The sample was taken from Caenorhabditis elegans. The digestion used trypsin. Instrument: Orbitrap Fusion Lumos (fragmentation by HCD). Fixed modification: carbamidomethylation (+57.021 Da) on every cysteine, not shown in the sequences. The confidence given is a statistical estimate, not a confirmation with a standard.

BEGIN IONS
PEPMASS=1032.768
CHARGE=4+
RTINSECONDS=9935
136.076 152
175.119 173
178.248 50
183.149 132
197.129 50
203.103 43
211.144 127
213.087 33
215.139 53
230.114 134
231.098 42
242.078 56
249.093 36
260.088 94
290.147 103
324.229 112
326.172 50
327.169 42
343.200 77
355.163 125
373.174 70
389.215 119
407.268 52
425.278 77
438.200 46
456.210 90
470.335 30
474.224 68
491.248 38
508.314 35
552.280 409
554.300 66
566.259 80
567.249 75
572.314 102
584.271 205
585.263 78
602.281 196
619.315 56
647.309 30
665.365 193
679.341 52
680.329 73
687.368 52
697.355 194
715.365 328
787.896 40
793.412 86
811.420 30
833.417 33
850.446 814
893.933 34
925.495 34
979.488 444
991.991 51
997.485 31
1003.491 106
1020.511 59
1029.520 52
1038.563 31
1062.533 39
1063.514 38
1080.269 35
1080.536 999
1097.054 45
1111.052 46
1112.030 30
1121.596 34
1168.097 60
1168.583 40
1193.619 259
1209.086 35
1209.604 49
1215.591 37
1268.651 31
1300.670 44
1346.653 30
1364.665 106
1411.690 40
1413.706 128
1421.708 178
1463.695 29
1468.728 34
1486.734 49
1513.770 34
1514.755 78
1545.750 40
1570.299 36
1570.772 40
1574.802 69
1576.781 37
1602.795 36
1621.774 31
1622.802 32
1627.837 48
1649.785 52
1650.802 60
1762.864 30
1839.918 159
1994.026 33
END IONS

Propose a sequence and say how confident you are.
DGSITQIPILTM[Oxidation]PNDDITHPIPDLTGYITEGQIYVDR
How sure: near certain

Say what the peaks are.
175.12 [y(1)], 290.15 [y(2)], 389.22 [y(3)], 552.28 [y(4)], 665.37 [y(5)], 850.45 [y(7)], 979.49 [y(8)], 1080.54 [y(9)], 1193.62 [y(10)], 1413.71 [y(12)], 1514.76 [y(13)], 1627.84 [y(14)], 1839.92 [y(16)], 1421.71 [y(25)(2+)], 1545.75 [y(27)(2+)], 260.09 [b(3)], 373.17 [b(4)], 474.22 [b(5)], 602.28 [b(6)], 715.37 [b(7)], 925.50 [b(9)], 833.42 [y(7)-NH3], 1062.53 [y(9)-H2O], 1063.51 [y(9)-NH3], 1364.67 [y(24)-NH3(2+)], 242.08 [b(3)-H2O], 355.16 [b(4)-H2O], 456.21 [b(5)-H2O], 584.27 [b(6)-H2O], 697.36 [b(7)-H2O], 1268.65 [b(12)-H2O], 687.37 [a(7)], 183.15 [internal IP-CO], 197.13 [internal IT-H2O], 203.10 [internal TE-CO], 211.14 [internal IP], 213.09 [internal PD], 215.14 [internal IT], 230.11 [internal TQ], 231.10 [internal TE], 249.09 [internal TM[Oxidation]], 324.23 [internal IPI], 326.17 [internal IPD], 343.20 [internal ITQ], 425.28 [internal PILT], 491.25 [internal IYVD], 572.31 [internal PILTM[Oxidation]], 647.31 [internal PDLTGY], 136.08 [imm Y]

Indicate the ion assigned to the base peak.
mz=1080.536; ion=y(9); description=the last 9 residues (TEGQIYVDR), charge 1+

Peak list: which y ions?
y1, y2, y3, y4, y5, y7, y8, y9, y10, y12, y13, y14, y16, y25 and y27.